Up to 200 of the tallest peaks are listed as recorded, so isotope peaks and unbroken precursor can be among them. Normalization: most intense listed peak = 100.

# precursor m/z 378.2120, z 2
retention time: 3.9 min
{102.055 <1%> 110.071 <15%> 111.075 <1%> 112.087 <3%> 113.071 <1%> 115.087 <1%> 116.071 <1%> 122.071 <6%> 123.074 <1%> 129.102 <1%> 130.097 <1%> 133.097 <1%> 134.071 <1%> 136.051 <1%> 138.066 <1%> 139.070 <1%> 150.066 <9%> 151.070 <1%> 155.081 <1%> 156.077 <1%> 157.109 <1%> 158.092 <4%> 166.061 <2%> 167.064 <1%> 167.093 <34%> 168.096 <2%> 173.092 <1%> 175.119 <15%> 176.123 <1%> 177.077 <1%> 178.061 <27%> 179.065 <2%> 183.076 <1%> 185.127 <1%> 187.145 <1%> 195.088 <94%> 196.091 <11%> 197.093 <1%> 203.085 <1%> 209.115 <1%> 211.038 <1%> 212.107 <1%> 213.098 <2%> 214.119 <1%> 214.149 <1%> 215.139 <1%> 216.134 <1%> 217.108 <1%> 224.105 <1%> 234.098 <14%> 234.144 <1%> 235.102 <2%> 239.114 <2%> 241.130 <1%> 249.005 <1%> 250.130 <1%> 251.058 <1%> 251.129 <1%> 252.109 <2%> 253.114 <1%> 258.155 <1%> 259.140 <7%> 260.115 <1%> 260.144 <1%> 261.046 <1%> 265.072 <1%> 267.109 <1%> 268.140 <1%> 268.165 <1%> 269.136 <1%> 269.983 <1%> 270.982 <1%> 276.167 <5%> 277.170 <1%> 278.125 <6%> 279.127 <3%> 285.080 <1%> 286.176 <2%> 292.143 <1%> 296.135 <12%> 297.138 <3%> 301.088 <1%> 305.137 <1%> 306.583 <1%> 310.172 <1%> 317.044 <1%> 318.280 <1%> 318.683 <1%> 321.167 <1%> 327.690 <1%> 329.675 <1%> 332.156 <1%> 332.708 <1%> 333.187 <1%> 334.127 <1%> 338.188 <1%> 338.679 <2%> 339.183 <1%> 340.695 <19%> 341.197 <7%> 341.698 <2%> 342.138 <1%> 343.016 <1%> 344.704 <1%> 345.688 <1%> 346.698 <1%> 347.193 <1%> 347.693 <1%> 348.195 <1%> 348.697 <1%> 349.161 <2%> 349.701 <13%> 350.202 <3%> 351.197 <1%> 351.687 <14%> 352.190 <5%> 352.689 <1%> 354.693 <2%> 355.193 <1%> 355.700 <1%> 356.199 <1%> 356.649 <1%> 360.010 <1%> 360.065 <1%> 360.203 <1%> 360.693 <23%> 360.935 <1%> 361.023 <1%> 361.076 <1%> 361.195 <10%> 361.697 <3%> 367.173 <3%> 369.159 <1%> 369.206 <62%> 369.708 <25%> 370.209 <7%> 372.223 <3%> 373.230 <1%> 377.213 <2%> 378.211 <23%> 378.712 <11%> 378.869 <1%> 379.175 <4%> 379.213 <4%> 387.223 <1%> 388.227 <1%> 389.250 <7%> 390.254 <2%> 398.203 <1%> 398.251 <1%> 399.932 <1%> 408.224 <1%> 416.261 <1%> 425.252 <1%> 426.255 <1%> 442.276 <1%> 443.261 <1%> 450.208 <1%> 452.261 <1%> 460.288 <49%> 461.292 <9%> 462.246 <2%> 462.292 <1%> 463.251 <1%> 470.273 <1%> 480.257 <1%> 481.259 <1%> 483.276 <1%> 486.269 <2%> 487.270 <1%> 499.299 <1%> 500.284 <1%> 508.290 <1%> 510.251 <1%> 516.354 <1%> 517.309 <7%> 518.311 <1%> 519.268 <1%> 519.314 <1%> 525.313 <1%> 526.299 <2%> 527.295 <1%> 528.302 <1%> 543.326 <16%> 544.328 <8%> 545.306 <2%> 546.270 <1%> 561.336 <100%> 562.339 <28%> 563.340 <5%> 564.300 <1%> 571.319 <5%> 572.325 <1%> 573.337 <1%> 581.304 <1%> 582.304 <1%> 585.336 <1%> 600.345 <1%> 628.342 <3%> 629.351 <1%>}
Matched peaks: 156.077: y1 | 213.098: y2 | 369.206: y3 | 327.690: y6²⁺ | 215.139: b2 | 286.176: b3 | 387.223: b4 | 543.326: b5 | 600.345: b6 | 138.066: y1-H2O | 195.088: y2-H2O | 318.683: y6-H2O²⁺ | 268.165: b3-H2O | 525.313: b5-H2O | 526.299: b5-NH3 | 187.145: a2 | 378.211: precursor²⁺ | 110.071: imm. H | 112.087: imm. R-NH3 | 111.075: imm. H 13C | 196.091: y2-H2O 13C | 197.093: y2-H2O 13C2 | 370.209: y3 13C | 378.712: precursor²⁺ 13C | 379.213: precursor²⁺ 13C2 | 544.328: b5 13C
Suggested sequence: TLATRGH 0.70; or something unlisted 0.30
Observed mass: 754.409 Da

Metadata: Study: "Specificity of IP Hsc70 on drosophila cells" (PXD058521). The sample was prepared from Drosophila melanogaster. Experimental condition: material: cells. The peptides come from proteins digested with trypsin. Fragmentation was carried out by HCD, with Q Exactive HF as the instrument.